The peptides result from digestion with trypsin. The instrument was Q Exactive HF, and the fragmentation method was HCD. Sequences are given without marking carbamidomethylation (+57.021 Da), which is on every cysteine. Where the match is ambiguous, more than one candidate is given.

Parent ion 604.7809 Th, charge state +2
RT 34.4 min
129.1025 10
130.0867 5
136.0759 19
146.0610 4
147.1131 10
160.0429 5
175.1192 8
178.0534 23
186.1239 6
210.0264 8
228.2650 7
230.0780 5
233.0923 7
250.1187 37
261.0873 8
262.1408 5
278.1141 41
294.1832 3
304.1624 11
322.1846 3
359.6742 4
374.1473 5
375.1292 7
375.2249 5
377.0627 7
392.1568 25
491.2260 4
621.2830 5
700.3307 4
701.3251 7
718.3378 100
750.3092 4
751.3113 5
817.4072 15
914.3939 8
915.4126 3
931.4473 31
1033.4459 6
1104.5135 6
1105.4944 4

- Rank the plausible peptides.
  - NYNVPTSEER (confident)

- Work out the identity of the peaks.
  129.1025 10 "?"
130.0867 5 "?"
136.0759 19 "Imm-Y"
146.0610 4 "?"
147.1131 10 "?"
160.0429 5 "?"
175.1192 8 "y1"
178.0534 23 "?"
186.1239 6 "?"
210.0264 8 "?"
228.2650 7 "?"
230.0780 5 "?"
233.0923 7 "?"
250.1187 37 "a2"
261.0873 8 "b2-NH3"
262.1408 5 "?"
278.1141 41 "b2"
294.1832 3 "?"
304.1624 11 "y2"
322.1846 3 "?"
359.6742 4 "y6 2+"
374.1473 5 "b3-H2O"
375.1292 7 "b3-NH3"
375.2249 5 "?"
377.0627 7 "?"
392.1568 25 "b3"
491.2260 4 "b4"
621.2830 5 "y5"
700.3307 4 "y6-H2O"
701.3251 7 "?"
718.3378 100 "y6"
750.3092 4 "?"
751.3113 5 "?"
817.4072 15 "y7"
914.3939 8 "?"
915.4126 3 "?"
931.4473 31 "y8"
1033.4459 6 "?"
1104.5135 6 "?"
1105.4944 4 "?"

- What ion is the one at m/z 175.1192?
  At m/z 175.1192: y1, corresponding to the last residue (R), charge 1+.

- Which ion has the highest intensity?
  The annotation at m/z 718.3378 is y6, which stands for the last 6 residues (PTSEER), charge 1+.

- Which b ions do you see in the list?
  b2, b3 and b4.